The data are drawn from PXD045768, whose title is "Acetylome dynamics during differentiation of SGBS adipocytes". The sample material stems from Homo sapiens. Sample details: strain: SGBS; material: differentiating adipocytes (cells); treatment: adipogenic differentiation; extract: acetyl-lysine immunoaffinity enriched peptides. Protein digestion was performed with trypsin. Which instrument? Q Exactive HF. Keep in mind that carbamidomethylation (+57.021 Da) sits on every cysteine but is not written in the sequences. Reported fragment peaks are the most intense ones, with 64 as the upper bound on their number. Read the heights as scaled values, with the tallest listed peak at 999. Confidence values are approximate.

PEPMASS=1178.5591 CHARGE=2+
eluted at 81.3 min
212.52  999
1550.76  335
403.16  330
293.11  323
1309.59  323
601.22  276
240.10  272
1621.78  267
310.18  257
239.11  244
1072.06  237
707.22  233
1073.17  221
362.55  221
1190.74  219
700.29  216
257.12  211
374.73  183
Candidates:
- QQYESVAAK(+42.01)NLQEAEEWYK (0.90)
Modified residues: acetylation on K9
Calculated monoisotopic mass: 2355.1019 Da
Explained intensity: 48%
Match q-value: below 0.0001
From protein: Vimentin (VIM, P08670)
Residues: 274-292
Precursor neutral mass: 2355.104 Da
Order not fixed by the main ion series: Y3-V6, A8-K9, N10-W17, Y18-K19
Identified fragments: 239.11: b2-H2O, 240.10: b2-NH3, 257.12: b2, 293.11: int(YE), 310.18: y2, 403.16: b3-NH3, 1309.59: y10, 1550.76: y12, 1621.78: y13